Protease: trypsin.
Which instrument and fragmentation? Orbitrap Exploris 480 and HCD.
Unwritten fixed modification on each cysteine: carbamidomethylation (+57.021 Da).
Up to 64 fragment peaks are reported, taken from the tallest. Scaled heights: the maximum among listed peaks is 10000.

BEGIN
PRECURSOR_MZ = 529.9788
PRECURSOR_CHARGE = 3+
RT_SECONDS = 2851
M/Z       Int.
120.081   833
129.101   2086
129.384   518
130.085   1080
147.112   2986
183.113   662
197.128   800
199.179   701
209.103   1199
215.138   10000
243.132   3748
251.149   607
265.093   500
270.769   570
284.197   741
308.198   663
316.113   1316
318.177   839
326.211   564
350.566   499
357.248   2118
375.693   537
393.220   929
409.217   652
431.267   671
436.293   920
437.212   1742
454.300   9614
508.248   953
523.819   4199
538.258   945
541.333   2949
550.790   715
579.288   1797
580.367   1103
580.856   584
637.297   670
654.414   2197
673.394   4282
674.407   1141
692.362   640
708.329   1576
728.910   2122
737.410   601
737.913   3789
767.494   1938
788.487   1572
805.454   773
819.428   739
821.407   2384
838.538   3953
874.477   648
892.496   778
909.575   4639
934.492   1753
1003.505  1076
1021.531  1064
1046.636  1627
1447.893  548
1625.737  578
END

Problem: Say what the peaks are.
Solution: 147.11 y1 +K | 357.25 y3 +PL | 454.30 y4 +P | 541.33 y5 +S | 654.41 y6 +L | 767.49 y7 +L | 838.54 y8 +A | 909.58 y9 +A | 1046.64 y10 +H | 523.82 y10(2+) | 580.37 y11(2+) +L | 673.39 y13(2+) +DA | 737.91 y14(2+) +E | 243.13 b2 +LE | 375.69 b7(2+) | 821.41 b8 +A | 934.49 b9 +L | 129.10 y1-18 | 130.09 y1-17 | 728.91 y14-18(2+) | 215.14 a2 | 209.10 int. HA | 251.15 int. LH | 308.20 int. PPL | 316.11 int. EDA | 393.22 int. ALHA | 437.21 int. DALH

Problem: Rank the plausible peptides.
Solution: LEDALHAALLSPPLK [90%]

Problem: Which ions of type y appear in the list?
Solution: y1, y3, y4, y5, y6, y7, y8, y9, y10, y11, y13 and y14.

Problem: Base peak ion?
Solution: m/z 215.138 is identified as a2, representing the first 2 residues (LE), charge 1+, minus CO.

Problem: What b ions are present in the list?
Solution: b2, b7, b8 and b9.